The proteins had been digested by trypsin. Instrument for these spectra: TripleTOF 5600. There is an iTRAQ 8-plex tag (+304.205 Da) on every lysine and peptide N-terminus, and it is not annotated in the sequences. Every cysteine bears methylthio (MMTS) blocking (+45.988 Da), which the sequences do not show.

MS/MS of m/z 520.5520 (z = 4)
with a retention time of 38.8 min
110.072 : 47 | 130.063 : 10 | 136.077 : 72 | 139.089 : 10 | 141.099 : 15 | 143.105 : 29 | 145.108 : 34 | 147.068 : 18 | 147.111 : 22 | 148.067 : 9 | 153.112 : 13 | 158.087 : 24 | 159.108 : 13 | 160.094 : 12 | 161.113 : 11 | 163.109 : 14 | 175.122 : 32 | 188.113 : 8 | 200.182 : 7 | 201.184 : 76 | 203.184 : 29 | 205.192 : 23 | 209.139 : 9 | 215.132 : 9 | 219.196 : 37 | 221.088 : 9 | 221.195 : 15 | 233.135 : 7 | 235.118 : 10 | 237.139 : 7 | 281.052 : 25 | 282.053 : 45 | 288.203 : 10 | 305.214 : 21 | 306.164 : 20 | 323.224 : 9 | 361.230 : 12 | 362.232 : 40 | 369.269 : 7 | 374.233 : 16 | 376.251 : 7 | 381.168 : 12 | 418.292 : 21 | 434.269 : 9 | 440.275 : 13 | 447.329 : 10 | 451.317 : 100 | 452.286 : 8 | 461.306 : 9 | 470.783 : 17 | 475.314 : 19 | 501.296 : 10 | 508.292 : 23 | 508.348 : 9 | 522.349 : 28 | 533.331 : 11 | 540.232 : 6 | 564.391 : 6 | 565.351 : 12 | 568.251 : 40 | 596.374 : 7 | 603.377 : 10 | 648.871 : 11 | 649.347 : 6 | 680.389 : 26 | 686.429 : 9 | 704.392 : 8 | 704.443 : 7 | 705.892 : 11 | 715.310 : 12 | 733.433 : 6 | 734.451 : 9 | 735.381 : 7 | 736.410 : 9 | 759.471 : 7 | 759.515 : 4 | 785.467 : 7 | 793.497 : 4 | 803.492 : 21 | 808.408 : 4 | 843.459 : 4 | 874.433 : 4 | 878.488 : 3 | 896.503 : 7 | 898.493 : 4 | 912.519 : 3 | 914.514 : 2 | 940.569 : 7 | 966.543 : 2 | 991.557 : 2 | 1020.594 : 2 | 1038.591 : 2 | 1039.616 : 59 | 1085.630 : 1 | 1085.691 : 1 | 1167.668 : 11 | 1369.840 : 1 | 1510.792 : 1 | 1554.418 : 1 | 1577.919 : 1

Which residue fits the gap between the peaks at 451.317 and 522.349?
Taking the difference yields 71.032, in agreement with alanine (A), residue mass 71.037.

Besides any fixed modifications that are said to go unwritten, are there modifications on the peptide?
No, there is none to report.

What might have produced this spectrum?
  GLQTVHINENFAK (prob. 99%)

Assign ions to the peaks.
110.072 = Imm-H, 305.214 = intact tag, 362.232 = b1, 447.329 = a2, 451.317 = y1, 470.783 = b6++, 475.314 = b2, 522.349 = y2, 603.377 = b3, 648.871 = b9++, 705.892 = b10++, 785.467 = b5-H2O, 803.492 = b5, 912.519 = y5, 940.569 = b6, 1167.668 = b8

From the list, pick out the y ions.
y1, y2 and y5.

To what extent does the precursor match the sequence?
The theoretical value, m/z 520.5506, yields a relative error of +2.6 ppm.